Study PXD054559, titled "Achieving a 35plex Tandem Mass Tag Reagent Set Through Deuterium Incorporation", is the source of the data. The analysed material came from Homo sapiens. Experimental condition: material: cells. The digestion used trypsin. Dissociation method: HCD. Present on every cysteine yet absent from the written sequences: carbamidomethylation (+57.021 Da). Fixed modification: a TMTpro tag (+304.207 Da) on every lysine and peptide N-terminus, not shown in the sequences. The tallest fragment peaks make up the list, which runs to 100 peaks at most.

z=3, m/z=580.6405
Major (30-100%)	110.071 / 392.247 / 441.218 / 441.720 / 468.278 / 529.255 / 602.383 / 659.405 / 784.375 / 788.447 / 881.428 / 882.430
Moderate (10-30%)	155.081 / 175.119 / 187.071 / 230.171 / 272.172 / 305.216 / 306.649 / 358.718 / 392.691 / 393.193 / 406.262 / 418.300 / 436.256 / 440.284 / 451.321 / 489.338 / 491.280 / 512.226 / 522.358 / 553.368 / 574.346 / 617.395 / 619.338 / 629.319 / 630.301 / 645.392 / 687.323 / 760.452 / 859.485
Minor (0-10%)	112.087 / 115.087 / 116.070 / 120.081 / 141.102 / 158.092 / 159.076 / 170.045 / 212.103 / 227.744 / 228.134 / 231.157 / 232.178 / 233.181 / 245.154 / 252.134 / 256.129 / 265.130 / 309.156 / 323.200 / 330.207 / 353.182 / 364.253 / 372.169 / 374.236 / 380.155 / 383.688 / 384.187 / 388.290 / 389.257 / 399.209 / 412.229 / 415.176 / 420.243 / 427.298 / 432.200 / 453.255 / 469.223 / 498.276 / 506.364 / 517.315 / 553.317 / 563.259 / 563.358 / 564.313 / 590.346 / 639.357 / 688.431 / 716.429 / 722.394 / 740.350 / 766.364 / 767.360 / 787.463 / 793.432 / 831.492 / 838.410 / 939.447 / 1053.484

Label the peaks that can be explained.
784.375 [y7], 392.247 [b1], 788.447 [b5], 659.405 [b4], 529.255 [y4], 882.430 [y8 M+1], 881.428 [y8], 441.720 [y8++ M+1], 441.218 [y8++], 602.383 [b3], 175.119 [y1], 305.216 [tag ion], 687.323 [y6], 859.485 [b6], 392.691 [y7++], 512.226 [y4-NH3], 760.452 [a5], 630.301 [y5], 306.649 [y5-H2O++], 256.129 [internal-PGT], 265.130 [y4++], 432.200 [y3], 383.688 [y7-H2O++], 158.092 [y1-NH3], 831.492 [a6], 353.182 [internal-PPGT], 364.253 [a1], 112.087 [imm(R-NH3)], 252.134 [internal-PPG], 766.364 [y7-H2O], 415.176 [y3-NH3]

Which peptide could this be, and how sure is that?
1) SPLGEAPPGTPPCR (99%)

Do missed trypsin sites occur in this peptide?
Missed cleavages: none.

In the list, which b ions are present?
b1, b3, b4, b5 and b6.